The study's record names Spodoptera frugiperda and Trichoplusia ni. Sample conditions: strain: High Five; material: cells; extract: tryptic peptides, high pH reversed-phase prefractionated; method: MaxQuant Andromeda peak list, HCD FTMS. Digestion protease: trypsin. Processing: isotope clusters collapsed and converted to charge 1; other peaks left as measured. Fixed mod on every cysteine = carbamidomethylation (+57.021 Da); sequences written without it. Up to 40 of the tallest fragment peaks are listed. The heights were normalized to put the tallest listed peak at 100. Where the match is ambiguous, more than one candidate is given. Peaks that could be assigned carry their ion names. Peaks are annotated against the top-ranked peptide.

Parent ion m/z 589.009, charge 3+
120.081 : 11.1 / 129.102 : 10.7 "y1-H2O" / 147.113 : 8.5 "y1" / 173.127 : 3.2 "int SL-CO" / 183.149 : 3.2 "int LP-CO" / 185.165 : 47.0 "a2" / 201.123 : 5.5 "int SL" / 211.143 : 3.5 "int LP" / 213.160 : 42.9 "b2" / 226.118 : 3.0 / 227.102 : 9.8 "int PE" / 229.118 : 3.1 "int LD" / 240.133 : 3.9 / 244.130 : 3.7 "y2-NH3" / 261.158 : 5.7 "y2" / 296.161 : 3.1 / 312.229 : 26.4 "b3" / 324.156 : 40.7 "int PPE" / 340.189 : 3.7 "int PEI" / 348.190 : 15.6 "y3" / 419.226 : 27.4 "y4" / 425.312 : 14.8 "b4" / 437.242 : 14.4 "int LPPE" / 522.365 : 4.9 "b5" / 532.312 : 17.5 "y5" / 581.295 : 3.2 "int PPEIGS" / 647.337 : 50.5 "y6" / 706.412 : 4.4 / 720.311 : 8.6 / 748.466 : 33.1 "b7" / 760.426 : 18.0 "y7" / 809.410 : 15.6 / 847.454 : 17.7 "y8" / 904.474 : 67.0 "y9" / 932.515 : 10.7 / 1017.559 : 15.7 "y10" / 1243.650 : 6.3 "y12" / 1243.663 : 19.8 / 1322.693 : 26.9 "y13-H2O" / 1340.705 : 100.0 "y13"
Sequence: LVVLPPEIGSLDLASNK
Estimated confidence: 99%
Other candidates: nothing close
Formula: C80H137N19O25; Explained intensity: 89%